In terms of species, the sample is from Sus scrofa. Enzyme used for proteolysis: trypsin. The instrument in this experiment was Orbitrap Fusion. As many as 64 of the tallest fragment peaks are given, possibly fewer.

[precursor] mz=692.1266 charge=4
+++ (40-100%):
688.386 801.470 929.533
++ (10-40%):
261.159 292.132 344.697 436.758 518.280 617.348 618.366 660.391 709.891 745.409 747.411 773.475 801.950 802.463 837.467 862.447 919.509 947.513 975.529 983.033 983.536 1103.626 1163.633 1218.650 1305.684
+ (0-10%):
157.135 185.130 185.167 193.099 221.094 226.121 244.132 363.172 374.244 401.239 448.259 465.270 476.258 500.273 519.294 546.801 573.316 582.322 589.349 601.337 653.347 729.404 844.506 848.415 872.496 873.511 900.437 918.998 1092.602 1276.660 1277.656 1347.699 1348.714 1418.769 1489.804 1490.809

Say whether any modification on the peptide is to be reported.
Modifications to report: none.

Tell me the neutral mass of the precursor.
That works out to 2764.477 Da: (m/z − 1.00728) × 4.

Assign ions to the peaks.
261.16 -> y2; 374.24 -> y3; 618.37 -> y5; 747.41 -> y6; 862.45 -> y7; 975.53 -> y8; 1103.63 -> y9; 1218.65 -> y10; 1305.68 -> y11; 653.35 -> y11^2+; 1418.77 -> y12; 709.89 -> y12^2+; 1489.80 -> y13; 745.41 -> y13^2+; 801.95 -> y14^2+; 837.47 -> y15^2+; 919.00 -> y16^2+; 947.51 -> y17^2+; 983.03 -> y18^2+; 518.28 -> b4; 617.35 -> b5; 688.39 -> b6; 344.70 -> b6^2+; 801.47 -> b7; 401.24 -> b7^2+; 436.76 -> b8^2+; 929.53 -> b9; 465.27 -> b9^2+; 1092.60 -> b10; 546.80 -> b10^2+; 1163.63 -> b11; 582.32 -> b11^2+; 244.13 -> y2-17; 601.34 -> y5-17; 729.40 -> y6-18; 500.27 -> b4-18; 573.32 -> b11-18^2+; 589.35 -> a5; 660.39 -> a6; 773.48 -> a7; 157.14 -> internal AI-28; 185.13 -> internal AI; 193.10 -> internal GY-28; 221.09 -> internal GY; 292.13 -> internal AGY; 363.17 -> internal AGYA; 983.54 -> y18^2+ isotope; 1490.81 -> y13 isotope

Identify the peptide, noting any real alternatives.
RPYTVAIAGYALALSDKLDEPFLNK, probability 99%